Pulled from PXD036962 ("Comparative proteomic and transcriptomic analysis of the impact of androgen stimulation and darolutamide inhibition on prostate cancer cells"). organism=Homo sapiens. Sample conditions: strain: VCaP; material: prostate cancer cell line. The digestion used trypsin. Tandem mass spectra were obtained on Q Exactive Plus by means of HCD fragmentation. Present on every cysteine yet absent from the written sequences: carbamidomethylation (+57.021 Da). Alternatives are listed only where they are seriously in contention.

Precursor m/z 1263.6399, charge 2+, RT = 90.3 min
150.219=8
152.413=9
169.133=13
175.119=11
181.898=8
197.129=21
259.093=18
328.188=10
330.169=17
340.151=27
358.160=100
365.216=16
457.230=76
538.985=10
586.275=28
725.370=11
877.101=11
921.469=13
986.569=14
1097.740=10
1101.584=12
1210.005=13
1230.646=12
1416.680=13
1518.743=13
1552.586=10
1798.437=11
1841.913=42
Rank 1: [Formyl]-ETVVEVPQVTWEDIGGLEDVKR [0.40]; alternatively something else [0.60]
Observed mass: 2525.265 Da
What each peak is: 175.119: y1 +R; 986.569: y9; 1101.584: y10 +D; 1230.646: y11 +E; 1841.913: y16; 921.469: y16++; 259.093: b2 +[Formyl]-ET; 358.160: b3 +V; 457.230: b4 +V; 586.275: b5 +E; 340.151: b3-H2O; 330.169: a3; 169.133: int. VP-CO; 197.129: int. VP; 328.188: int. VVE